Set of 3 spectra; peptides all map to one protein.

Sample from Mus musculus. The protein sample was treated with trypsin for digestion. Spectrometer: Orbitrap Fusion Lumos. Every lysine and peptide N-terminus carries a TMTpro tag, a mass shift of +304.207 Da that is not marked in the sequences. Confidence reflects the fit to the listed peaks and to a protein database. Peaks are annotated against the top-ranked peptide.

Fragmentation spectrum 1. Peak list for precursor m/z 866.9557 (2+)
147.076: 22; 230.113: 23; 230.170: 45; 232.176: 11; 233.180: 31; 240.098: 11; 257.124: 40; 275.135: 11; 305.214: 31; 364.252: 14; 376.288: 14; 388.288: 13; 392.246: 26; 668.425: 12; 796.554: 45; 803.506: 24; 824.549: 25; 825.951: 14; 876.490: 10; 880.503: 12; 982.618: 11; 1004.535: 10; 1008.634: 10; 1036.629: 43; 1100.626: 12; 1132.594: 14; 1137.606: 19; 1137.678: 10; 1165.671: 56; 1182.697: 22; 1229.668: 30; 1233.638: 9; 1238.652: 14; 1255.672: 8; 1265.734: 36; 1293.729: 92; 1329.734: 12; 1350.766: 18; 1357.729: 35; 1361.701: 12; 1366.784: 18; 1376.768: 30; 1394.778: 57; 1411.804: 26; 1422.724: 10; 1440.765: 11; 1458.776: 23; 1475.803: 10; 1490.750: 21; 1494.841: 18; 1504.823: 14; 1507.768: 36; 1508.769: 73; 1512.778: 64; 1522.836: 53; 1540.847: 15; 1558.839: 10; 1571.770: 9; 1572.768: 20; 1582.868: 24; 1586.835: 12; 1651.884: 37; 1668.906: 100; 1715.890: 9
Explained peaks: 147.08 y1 +Q, 275.14 y2 +Q, 392.25 b1 +S, 824.55 b2 +K, 1100.63 b4 +M[+15.9949]E, 1229.67 b5 +E, 1357.73 b6 +Q, 1458.78 b7 +T, 1586.84 b8 +Q, 257.12 y2-18, 1036.63 b4-64, 1165.67 b5-64, 1293.73 b6-64, 1394.78 b7-64, 1440.77 b7-18, 1522.84 b8-64, 364.25 a1, 796.55 a2, 1329.73 a6, 1558.84 a8, 305.21 cleaved tag
Peptide: SKM[+15.9949]EEQTQQ
Reliability: 99%

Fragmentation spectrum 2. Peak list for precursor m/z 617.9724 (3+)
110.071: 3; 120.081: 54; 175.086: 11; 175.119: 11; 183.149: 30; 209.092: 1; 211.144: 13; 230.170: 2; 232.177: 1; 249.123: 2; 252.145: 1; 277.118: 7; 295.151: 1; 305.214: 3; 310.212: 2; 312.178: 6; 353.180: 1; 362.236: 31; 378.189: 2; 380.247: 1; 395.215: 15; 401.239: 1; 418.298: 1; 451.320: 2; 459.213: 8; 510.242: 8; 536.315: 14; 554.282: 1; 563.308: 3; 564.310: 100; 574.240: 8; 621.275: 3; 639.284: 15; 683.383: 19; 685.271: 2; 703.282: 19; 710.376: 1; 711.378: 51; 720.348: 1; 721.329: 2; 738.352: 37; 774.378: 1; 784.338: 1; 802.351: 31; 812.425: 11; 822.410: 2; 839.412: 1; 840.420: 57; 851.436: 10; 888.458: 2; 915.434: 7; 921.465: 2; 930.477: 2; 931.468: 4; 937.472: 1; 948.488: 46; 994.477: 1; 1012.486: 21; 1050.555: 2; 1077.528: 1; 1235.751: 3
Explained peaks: 175.12 y1 +R, 312.18 y2 +H, 459.21 y3 +M[+15.9949], 574.24 y4 +D, 703.28 y5 +E, 802.35 y6 +V, 915.43 y7 +I, 1012.49 y8 +P, 362.24 b1 +G, 564.31 b2 +W[+15.9949], 711.38 b3 +F, 840.42 b4 +E, 937.47 b5 +P, 1050.56 b6 +I, 295.15 y2-17, 395.22 y3-64, 510.24 y4-64, 639.28 y5-64, 685.27 y5-18, 738.35 y6-64, 784.34 y6-18, 851.44 y7-64, 948.49 y8-64, 994.48 y8-18, 1077.53 y9-64, 822.41 b4-18, 536.32 a2, 683.38 a3, 812.43 a4, 183.15 int(PI-28), 211.14 int(PI), 249.12 int(FE-28), 277.12 int(FE), 310.21 int(PIV), 554.28 int(PIVED), 110.07 imm(H), 120.08 imm(F), 305.21 cleaved tag
Peptide: GW[+15.9949]FEPIVEDM[+15.9949]HR
Reliability: 90%

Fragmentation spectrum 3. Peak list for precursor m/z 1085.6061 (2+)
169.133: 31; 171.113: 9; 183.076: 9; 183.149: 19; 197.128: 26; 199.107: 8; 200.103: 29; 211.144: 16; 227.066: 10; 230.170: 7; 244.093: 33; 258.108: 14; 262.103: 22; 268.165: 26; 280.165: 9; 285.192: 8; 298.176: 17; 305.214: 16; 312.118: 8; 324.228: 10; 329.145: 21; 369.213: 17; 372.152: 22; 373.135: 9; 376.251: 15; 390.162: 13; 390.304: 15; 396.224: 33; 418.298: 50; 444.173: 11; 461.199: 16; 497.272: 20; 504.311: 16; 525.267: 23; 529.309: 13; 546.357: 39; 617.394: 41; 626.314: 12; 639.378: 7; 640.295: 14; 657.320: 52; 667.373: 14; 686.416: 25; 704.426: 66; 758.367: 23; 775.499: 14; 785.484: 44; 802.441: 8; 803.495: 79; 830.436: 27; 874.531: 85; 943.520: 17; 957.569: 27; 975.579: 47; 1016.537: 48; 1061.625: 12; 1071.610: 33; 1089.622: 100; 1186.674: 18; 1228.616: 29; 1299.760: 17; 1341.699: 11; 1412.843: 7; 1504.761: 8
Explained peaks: 262.10 y2 +EN, 390.16 y3 +Q, 461.20 y4 +A, 657.32 y6 +PV, 758.37 y7 +T, 418.30 b1 +I, 546.36 b2 +Q, 617.39 b3 +A, 704.43 b4 +S, 803.50 b5 +V, 874.53 b6 +A, 975.58 b7 +T, 1089.62 b8 +N, 1186.67 b9 +P, 1299.76 b10 +I, 1412.84 b11 +I, 244.09 y2-18, 372.15 y3-18, 373.14 y3-17, 444.17 y4-17, 640.30 y6-17, 686.42 b4-18, 785.48 b5-18, 957.57 b7-18, 1071.61 b8-18, 390.30 a1, 775.50 a5, 1061.63 a8, 169.13 int(PV-28), 171.11 int(VA), 183.15 int(PI-28), 197.13 int(PV), 199.11 int(TP), 200.10 int(QA), 211.14 int(PI), 258.11 int(QE), 268.17 int(PVA), 280.17 int(TPV-18), 298.18 int(TPV), 324.23 int(PII), 329.15 int(AQE), 369.21 int(TPVA), 396.22 int(PVAQ), 525.27 int(PVAQE), 305.21 cleaved tag
Peptide: IQASVATNPIITPVAQEN
Reliability: 99%

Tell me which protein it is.
Apolipoprotein E (Apoe, P08226).

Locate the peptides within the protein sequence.
SKMEEQTQQ (251-259), GWFEPIVEDMHR (273-284), IQASVATNPIITPVAQEN (293-310).

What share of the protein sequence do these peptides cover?
They cover 39 of 311 residues (13%).